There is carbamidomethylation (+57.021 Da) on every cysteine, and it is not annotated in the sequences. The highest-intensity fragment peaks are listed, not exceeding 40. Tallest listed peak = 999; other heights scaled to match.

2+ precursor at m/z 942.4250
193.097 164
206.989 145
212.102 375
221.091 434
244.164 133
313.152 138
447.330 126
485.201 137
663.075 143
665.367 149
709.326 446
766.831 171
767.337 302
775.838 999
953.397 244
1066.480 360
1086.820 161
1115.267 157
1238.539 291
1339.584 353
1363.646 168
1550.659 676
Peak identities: 775.838 (y14(2+)), 1550.659 (y14), 709.326 (y6), 221.091 (b2), 212.102 (PN internal), 1066.480 (y9), 1339.584 (y12), 767.337 (y14-17(2+)), 1238.539 (y11), 953.397 (y8), 766.831 (y14-18(2+)), 193.097 (a2), 313.152 (PNT internal), 485.201 (PNTGD internal)
Leading candidate: GYIPNTGDIEDGNNNYK (0.90)
Modifications: none; Elemental formula: C80H118N22O31; Calculated monoisotopic mass: 1882.8333 Da; Mass error: +1.1 ppm; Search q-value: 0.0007; Order taken from the database: G1-Y2, P4-N5, G7-D8, E10-D11, G12-K17

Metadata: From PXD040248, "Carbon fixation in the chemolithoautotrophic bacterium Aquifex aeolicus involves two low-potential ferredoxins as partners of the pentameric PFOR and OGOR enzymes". Source species: Aquifex aeolicus. Conditions of this sample: strain: VF5; material: cells; medium: SME mineral medium with thiosulfate under H2/CO2; time: late exponential phase; extract: total protein extract (5% SDS), S-Trap digestion. Protease used: trypsin. The mass spectrometer used was Q Exactive, with HCD as the fragmentation method.